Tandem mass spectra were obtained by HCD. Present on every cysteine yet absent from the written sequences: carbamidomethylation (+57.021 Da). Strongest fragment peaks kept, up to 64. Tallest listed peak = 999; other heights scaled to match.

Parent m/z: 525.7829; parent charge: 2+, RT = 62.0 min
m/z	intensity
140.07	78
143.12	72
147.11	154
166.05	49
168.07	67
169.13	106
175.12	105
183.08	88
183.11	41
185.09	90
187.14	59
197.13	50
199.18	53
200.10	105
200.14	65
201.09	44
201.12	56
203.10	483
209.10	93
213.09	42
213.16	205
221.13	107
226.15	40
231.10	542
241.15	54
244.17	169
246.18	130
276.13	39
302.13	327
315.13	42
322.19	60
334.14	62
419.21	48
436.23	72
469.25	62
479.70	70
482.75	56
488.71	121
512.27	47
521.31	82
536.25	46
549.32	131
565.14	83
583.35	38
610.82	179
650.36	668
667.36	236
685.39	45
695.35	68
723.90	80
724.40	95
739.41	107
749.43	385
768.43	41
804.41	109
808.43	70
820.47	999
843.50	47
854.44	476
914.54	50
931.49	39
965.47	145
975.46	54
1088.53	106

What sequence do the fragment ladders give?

The neutral mass calculated from the precursor m/z 525.7829 and charge 2+ is 1049.551 Da.

y series read C-terminus first; origin at water plus a proton (19.018):
y1 175.12: +156.10 = R
y2 322.19: +147.07 = F
y3 436.23: +114.04 = N
y4 549.32: +113.09 = L/I
y5 650.36: +101.04 = T
y6 749.43: +99.07 = V
y7 820.47: +71.04 = A
End of the y ladder to MH+: 230.09 = tentatively E + T, order unknown

b-ion series, N-terminus onward, starting at 1.007 (a proton):
b2 231.10: +230.09 = tentatively E + T, or M + V, order unknown
b3 302.13: +71.03 = A

Together the steps give [230.09 Da]AVTLNFR, with each open stretch written as its mass. Each L may be isoleucine.

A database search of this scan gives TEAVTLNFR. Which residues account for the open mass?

Gap 230.09 -> TE (230.090)
Peptide mass: 1049.551 Da (calculated).

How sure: 99%
Explained peaks:
* 175.12 = y1
* 183.08 = int EA-H2O
* 183.11 = int VT-H2O
* 201.09 = int EA
* 201.12 = int VT
* 203.10 = a2
* 213.09 = b2-H2O
* 231.10 = b2
* 302.13 = b3
* 322.19 = y2
* 419.21 = y3-NH3
* 436.23 = y3
* 549.32 = y4
* 650.36 = y5
* 749.43 = y6
* 820.47 = y7
* 931.49 = y8-H2O